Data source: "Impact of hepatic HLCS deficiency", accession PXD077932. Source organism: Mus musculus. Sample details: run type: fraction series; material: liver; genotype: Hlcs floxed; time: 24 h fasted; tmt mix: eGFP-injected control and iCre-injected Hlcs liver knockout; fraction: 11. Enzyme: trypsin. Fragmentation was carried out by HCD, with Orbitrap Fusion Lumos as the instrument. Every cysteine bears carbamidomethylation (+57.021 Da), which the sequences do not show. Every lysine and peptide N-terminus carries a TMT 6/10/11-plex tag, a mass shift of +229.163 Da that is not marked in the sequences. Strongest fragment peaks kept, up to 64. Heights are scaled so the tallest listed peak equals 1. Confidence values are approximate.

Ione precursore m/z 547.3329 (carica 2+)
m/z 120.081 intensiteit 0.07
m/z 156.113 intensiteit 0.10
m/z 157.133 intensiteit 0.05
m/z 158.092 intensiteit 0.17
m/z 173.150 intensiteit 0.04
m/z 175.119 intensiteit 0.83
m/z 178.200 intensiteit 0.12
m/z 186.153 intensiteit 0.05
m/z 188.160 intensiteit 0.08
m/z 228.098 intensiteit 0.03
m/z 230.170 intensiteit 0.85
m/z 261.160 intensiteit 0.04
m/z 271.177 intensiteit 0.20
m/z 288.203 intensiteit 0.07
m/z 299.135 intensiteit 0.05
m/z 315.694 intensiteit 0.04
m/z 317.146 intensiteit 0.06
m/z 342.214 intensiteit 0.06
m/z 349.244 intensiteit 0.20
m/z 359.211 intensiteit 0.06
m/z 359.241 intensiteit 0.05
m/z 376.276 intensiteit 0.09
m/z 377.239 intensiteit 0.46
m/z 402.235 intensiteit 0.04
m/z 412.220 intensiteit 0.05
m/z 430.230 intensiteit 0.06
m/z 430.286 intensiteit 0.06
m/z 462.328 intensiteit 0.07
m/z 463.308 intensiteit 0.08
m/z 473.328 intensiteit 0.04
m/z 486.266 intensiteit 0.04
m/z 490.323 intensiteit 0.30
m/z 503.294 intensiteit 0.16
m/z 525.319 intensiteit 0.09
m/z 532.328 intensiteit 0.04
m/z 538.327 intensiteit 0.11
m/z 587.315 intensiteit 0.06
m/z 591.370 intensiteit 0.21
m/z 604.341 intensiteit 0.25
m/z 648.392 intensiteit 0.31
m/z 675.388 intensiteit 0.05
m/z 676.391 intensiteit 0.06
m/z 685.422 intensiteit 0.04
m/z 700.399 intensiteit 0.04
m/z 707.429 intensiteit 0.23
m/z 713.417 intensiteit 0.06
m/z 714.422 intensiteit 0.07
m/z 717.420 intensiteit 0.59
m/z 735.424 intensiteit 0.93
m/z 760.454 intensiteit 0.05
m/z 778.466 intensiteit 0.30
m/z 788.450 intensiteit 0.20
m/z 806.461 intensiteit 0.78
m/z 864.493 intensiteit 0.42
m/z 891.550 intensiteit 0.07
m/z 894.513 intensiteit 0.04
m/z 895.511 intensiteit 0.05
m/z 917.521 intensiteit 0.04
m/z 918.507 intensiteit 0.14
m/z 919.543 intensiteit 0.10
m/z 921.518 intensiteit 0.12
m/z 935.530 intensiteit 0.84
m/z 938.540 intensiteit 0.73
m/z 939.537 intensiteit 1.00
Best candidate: FLTGSALR (confidence 99%)
Modifications: only the fixed ones | Chemical formula: C47[13C]4H85N12[15N]O13 | Monoisotopic mass: 1092.6494 Da | Precursor mass error: +1.7 ppm | Bonds covered: 7 of 7 | Source protein: Probable imidazolonepropionase (Amdhd1, Q9DBA8) | Measured neutral mass: 1092.651 Da
Matched peaks:
mz,ion
120.081,imm(F)
158.092,y1-NH3+
175.119,y1+
230.170,intact tag
271.177,y2-NH3+
288.203,y2+
317.146,int TGSA
342.214,y3-NH3+
349.244,a1+
359.241,y3+
377.239,b1+
462.328,a2+
486.266,y5-NH3+
490.323,b2+
503.294,y5+
538.327,precursor-H2O++
587.315,y6-NH3+
591.370,b3+
604.341,y6+
648.392,b4+
700.399,y7-NH3+
707.429,a5+
717.420,y7+
735.424,b5+
778.466,a6+
788.450,b6-H2O+
806.461,b6+
891.550,a7+
919.543,b7+